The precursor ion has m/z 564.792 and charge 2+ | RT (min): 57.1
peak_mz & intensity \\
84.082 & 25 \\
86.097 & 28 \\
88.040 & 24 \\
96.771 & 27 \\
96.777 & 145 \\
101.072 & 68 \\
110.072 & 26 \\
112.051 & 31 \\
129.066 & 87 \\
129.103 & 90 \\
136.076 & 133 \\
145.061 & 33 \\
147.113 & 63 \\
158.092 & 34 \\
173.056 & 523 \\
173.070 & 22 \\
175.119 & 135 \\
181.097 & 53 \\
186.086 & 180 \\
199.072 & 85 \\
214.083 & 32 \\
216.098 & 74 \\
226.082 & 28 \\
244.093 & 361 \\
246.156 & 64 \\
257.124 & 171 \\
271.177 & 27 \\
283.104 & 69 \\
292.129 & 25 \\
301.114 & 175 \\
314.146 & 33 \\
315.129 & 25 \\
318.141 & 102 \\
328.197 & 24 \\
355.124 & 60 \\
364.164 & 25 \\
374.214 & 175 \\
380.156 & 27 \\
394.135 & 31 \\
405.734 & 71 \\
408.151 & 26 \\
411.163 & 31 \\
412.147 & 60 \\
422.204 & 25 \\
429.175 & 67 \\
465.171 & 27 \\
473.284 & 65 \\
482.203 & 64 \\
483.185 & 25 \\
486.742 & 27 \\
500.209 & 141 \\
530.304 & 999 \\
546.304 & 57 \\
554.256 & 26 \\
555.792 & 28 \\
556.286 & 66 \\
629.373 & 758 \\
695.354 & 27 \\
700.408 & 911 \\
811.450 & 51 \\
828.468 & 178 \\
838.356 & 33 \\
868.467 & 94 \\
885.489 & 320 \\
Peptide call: DGAGQAVGVQAR (0.99)
Modifications: none
Chemical formula: C45H77N17O17
Calculated mass: 1127.5683 Da
Neutral mass: 1127.569 Da
Residues the ladder does not order: D1-G2
Peak labels: y5 530.304, y7 700.408, y6 629.373, b2 173.056, b3 244.093, y9 885.489, int GQ 186.086, y8 828.468, b4 301.114, y3 374.214, int AGQ 257.124, b6 500.209, y1 175.119, y9-NH3 868.467, int GA 129.066, a3 216.098, b4-H2O 283.104, Imm-Q 101.072, b5 429.175, y4 473.284, b6-H2O 482.203, y2 246.156, b5-NH3 412.147, y1-NH3 158.092, a2 145.061, int GAGQ 314.146, b5-H2O 411.163, b3-H2O 226.082, b6-NH3 483.185, a1 88.040

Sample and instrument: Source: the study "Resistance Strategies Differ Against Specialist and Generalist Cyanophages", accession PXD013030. Recorded for this sample: organism: Synechococcus; treatment: cyanophage infection. Proteolysis was carried out with trypsin. The peptide ions were fragmented by HCD; the mass spectrometer was Q Exactive.